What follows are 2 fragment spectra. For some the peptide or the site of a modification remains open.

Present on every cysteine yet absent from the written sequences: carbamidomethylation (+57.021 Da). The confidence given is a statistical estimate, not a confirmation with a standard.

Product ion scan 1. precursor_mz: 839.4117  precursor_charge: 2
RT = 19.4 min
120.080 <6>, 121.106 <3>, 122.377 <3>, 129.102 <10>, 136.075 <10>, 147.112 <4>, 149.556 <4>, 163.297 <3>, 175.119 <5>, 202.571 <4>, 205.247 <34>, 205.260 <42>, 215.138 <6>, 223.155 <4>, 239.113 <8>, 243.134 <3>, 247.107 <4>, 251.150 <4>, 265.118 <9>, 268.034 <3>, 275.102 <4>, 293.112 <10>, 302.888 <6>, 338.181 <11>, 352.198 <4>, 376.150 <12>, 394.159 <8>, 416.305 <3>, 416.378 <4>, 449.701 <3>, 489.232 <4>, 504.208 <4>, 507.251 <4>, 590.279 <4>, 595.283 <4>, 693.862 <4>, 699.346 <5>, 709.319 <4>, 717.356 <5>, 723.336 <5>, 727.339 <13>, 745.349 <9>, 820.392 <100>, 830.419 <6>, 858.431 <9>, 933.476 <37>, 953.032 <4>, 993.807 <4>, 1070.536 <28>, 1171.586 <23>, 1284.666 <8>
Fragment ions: [(136.075, "imm(Y)"), (175.119, "y1"), (215.138, "int(TL)"), (223.155, "int(HL-CO)"), (239.113, "int(TH)"), (251.150, "int(HL)"), (265.118, "a2"), (275.102, "b2-H2O"), (293.112, "b2"), (338.181, "y2"), (352.198, "int(LTH)"), (376.150, "b3-H2O"), (394.159, "b3"), (489.232, "b4-H2O"), (590.279, "b5-H2O"), (595.283, "y5"), (717.356, "a6"), (723.336, "y6"), (727.339, "b6-H2O"), (745.349, "b6"), (820.392, "y7"), (858.431, "b7"), (933.476, "y8"), (1070.536, "y9"), (1171.586, "y10"), (1284.666, "y11")]
Likeliest peptide: EYTLTHLPQGAEYR
Posterior probability: 0.99
Calculated mass: 1676.8158 Da
Protein match: Titin (Ttn, A2ASS6)

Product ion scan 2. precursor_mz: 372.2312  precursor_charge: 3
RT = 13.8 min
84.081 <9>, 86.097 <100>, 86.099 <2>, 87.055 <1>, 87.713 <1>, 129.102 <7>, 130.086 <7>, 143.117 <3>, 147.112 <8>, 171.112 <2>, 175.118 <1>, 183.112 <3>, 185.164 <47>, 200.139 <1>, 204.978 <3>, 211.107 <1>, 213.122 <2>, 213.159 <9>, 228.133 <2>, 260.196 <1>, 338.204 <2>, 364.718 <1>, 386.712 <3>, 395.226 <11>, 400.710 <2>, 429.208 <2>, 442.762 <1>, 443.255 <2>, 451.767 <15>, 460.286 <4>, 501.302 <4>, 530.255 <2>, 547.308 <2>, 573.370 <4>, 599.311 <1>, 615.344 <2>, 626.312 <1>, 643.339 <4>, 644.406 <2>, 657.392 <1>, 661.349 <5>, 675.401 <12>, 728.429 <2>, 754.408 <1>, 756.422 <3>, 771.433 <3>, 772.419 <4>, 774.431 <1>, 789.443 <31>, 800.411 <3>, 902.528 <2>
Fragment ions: [(86.097, "imm(L/I)"), (175.118, "y1"), (185.164, "a2"), (213.159, "b2"), (386.712, "y7-NH3(2+)"), (395.226, "y7(2+)"), (442.762, "y8-H2O(2+)"), (443.255, "y8-NH3(2+)"), (451.767, "y8(2+)"), (771.433, "y7-H2O"), (772.419, "y7-NH3"), (789.443, "y7"), (902.528, "y8")]
Likeliest peptide: VLITTDLLAR
Posterior probability: 0.35
Alternative assignments: IIEVSGQKIK (confidence 0.10)

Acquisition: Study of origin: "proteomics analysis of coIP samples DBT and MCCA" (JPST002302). Sample species: Mus musculus. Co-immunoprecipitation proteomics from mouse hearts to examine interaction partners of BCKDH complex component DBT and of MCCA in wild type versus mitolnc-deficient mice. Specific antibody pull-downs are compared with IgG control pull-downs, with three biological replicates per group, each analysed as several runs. Sample conditions: treatment: anti-DBT antibody pull-down. Proteins were cut into peptides with trypsin. Spectra from Q Exactive, fragmentation method HCD.